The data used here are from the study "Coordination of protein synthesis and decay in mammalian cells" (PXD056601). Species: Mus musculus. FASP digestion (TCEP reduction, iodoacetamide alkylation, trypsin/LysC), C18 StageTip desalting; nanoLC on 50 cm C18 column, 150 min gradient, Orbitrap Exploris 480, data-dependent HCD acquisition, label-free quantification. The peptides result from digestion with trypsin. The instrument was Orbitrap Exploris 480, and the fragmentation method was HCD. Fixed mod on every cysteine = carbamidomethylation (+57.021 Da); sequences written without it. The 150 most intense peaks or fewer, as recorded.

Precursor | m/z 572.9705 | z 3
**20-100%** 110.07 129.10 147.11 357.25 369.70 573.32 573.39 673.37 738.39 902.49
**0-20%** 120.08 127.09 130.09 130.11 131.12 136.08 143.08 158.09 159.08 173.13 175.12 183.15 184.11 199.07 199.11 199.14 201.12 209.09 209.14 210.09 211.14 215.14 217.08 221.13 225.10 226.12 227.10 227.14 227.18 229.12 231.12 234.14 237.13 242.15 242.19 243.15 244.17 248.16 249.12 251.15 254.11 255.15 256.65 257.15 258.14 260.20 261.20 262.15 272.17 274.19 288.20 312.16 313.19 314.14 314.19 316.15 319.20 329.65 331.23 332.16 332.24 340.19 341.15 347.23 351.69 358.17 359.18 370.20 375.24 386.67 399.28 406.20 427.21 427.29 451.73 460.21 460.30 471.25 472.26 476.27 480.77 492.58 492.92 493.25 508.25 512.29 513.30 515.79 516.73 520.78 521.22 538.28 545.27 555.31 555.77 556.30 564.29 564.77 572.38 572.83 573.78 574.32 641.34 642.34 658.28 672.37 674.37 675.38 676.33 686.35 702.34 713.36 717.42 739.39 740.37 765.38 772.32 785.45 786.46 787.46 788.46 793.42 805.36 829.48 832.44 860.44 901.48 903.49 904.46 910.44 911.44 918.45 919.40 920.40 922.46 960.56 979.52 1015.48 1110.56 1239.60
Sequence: LKHVESIGDPEHISR 0.99
Calculated monoisotopic mass: 1715.8955 Da | Share of listed intensity explained: 19% | Source protein: Alpha-2-macroglobulin receptor-associated protein (Lrpap1, P55302) | Position in protein: 308-322 | Observed mass: 1715.890 Da | Order taken from the database: L1-K2, H3-V4, S6-I7
Peak assignments:
imm(H)	110.07
y1-17	158.09
y1	175.12
b2	242.19
y4(2+)	256.65
y4(2+) M+1	257.15
int. SIG	258.14
y2	262.15
y5-18(2+)	312.16
int. VES	316.15
y6(2+)	369.70
y6(2+) M+1	370.20
y3	375.24
y7(2+)	427.21
y13(3+)	492.58
y13(3+) M+1	492.92
y13(3+) M+2	493.25
y4	512.29
y4 M+1	513.30
y5	641.34
y5 M+1	642.34
y6	738.39
y6 M+1	739.39
y8	910.44
y8 M+1	911.44
b9	979.52
y10	1110.56
y11	1239.60
Apparently also in the isolation window: NKDLPESALR/2 at m/z 571.81, with y2 288.20, b3 358.17, b4 471.25, y6 672.37, y7 785.45